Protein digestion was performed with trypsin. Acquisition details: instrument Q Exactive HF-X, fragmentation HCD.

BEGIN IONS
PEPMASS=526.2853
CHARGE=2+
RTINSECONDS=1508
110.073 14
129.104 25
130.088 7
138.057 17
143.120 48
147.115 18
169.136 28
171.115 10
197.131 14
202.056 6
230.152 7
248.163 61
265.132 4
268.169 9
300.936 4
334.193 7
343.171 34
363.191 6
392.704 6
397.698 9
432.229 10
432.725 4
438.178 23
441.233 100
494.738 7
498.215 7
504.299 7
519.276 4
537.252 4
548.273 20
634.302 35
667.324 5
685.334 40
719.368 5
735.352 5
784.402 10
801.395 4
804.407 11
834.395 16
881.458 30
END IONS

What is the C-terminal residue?
Lysine (K).

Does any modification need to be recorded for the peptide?
Yes, modified as follows: deamidation on N8.

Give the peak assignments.
y(1) (147.115); y(2) (248.163); y(3) (363.191); y(5) (548.273); y(6) (685.334); y(6)^2 (343.171); y(7) (784.402); y(7)^2 (392.704); y(8) (881.458); y(8)^2 (441.233); b(2) (171.115); b(3) (268.169); b(5) (504.299); b(8) (804.407); y(1)-H2O (129.104); y(1)-NH3 (130.088); y(2)-H2O (230.152); y(6)-H2O (667.324); y(8)-H2O^2 (432.229); a(2) (143.120); internal PV-CO (169.136); internal PV (197.131); internal PVH (334.193); internal HGQN[Deamidated] (438.178); internal PVHGQ (519.276); internal PVHGQN[Deamidated] (634.302); immonium H (110.073)

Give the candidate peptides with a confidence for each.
{"GLPVHGQN[Deamidated]TK": "high"}

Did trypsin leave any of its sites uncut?
None.